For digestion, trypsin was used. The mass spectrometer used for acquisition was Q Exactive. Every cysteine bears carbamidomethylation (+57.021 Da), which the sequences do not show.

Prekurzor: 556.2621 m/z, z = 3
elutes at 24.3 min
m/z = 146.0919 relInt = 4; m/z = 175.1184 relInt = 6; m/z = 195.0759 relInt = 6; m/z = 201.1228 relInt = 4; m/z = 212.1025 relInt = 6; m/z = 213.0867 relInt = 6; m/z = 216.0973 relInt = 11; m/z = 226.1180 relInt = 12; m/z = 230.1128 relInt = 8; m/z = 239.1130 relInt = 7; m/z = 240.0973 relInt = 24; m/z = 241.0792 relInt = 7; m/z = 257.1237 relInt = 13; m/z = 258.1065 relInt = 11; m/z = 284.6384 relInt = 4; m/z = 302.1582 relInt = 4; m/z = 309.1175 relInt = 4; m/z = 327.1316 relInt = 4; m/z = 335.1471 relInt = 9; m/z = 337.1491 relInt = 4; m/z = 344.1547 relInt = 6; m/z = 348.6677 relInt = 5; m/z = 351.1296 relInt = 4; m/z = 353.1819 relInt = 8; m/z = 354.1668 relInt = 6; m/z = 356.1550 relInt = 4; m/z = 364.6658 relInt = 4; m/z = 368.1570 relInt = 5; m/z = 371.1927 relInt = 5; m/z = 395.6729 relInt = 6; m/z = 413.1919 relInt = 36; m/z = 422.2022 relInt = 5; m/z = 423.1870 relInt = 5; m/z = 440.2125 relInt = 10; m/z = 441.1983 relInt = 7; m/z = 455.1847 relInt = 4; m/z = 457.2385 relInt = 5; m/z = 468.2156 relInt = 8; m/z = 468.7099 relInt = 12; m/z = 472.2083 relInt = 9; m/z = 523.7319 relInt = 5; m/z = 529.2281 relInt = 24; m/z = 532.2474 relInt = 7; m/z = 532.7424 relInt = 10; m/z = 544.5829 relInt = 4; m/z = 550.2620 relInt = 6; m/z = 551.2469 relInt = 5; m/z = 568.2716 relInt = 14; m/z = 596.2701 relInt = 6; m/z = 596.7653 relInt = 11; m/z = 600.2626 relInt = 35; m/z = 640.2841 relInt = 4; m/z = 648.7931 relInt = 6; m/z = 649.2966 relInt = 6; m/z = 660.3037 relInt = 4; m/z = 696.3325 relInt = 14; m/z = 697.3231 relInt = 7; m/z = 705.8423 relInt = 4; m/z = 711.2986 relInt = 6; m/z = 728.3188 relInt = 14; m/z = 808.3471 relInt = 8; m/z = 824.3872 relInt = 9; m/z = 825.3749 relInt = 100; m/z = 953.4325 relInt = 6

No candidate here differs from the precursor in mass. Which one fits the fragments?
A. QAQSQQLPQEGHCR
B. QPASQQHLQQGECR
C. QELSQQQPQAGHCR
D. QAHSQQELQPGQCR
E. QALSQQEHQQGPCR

Choice C (QELSQQQPQAGHCR).

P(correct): 0.99
Fragment ions: 175.1184 is y1, 201.1228 is LS internal, 216.0973 is SQ internal, 226.1180 is QP internal, 230.1128 is a2, 240.0973 is b2-H2O, 241.0792 is b2-NH3, 257.1237 is QQ internal, 258.1065 is b2, 335.1471 is y2, 344.1547 is SQQ internal, 353.1819 is b3-H2O, 354.1668 is b3-NH3, 356.1550 is y6-NH3 2+, 364.6658 is y6 2+, 371.1927 is b3, 413.1919 is y7 2+, 440.2125 is b4-H2O, 441.1983 is b4-NH3, 455.1847 is y3-NH3, 457.2385 is LSQQ internal, 468.7099 is y8-NH3 2+, 472.2083 is y3, 529.2281 is y4, 532.7424 is y9-NH3 2+, 550.2620 is p-H2O 3+, 568.2716 is b5-H2O, 596.7653 is y10-NH3 2+, 600.2626 is y5, 640.2841 is y11-NH3 2+, 648.7931 is y11 2+, 649.2966 is y11 2+ iso1, 696.3325 is b6-H2O, 697.3231 is b6-NH3, 711.2986 is y6-NH3, 728.3188 is y6, 808.3471 is y7-NH3, 824.3872 is b7-H2O, 825.3749 is y7, 953.4325 is y8